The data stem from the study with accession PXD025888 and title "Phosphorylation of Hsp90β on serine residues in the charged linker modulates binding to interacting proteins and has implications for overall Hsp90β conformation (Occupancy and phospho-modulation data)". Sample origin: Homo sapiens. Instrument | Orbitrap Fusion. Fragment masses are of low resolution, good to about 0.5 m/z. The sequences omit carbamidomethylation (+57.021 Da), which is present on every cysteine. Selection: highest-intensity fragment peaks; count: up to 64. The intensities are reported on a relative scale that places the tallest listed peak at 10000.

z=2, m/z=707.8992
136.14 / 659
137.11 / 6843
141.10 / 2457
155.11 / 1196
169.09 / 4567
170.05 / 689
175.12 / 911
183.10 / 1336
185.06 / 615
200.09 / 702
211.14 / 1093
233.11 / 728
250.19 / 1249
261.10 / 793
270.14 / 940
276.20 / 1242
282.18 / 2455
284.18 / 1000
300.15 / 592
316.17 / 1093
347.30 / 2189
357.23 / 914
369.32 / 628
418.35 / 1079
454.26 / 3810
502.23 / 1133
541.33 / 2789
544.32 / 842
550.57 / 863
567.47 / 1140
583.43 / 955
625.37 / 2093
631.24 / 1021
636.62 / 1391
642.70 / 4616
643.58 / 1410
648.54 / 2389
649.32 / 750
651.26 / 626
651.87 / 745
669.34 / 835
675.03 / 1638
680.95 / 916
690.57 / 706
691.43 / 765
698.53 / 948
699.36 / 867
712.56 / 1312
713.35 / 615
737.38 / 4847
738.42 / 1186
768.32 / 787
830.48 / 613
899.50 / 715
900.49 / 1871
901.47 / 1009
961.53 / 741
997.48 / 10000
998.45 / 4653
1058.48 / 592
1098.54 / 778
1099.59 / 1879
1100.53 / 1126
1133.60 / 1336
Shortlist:
* APLK[+8.0142]PYPVSPSDK[+8.0142] (near certain, 99%)
Calculated monoisotopic mass: 1413.7839 Da | Mass error: -0.0 ppm | Share of listed intensity explained: 54% | Bonds covered: 10 of 12 | Source protein: Isoleucine--tRNA ligase, cytoplasmic (IARS1, P41252) | Protein's organism: Homo sapiens | Neutral mass: 1413.784 Da | Order taken from the database: A1-P2, P7-V8
Annotated peaks:
ion	m/z
imm. Y	136.14
y1-H2O	137.11
a2	141.10
y1	155.11
b2	169.09
y2	270.14
b3	282.18
y3	357.23
y7^2	369.32
b4	418.35
y4	454.26
y5	541.33
y10^2	567.47
y7	737.38
y7 isotope	738.42
y8	900.49
y8 isotope	901.47
b9	961.53
y9	997.48
y9 isotope	998.45
b10	1058.48
y10	1133.60